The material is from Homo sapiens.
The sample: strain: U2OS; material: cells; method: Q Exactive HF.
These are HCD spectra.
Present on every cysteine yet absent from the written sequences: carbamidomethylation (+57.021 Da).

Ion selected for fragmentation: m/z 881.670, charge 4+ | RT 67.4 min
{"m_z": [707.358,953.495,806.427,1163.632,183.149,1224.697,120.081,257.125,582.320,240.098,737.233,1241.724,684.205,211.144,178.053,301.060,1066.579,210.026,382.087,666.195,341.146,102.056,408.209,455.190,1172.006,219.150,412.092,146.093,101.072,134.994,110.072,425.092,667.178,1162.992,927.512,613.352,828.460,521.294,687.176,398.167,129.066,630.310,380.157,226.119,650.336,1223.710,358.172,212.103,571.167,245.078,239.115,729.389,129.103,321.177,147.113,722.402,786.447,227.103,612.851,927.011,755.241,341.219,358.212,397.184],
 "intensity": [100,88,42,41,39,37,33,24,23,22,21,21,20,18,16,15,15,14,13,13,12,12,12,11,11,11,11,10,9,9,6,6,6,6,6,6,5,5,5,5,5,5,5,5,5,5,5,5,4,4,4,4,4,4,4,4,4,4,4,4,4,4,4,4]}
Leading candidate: ELEPWQKKVEETQ[Deamidated]DEDDDELIFVGEISSSK, speculative, 35%; or ELEPWQ[Deamidated]KKVEETQDEDDDELIFVGEISSSK, speculative, 30%; or ELEPWQKKVEETQDEDDDELIFVGEISSSK picked at isotope +1, speculative, 25%
Measured neutral mass: 3522.651 Da
Fragment ions, taking the likeliest candidate: 147.113 is y1, 321.177 is y3, 408.209 is y4, 521.294 is y5, 650.336 is y6, 707.358 is y7, 806.427 is y8, 953.495 is y9, 1066.579 is y10, 129.103 is y1-H2O, 102.056 is a1, 101.072 is Imm-Q, 120.081 is Imm-F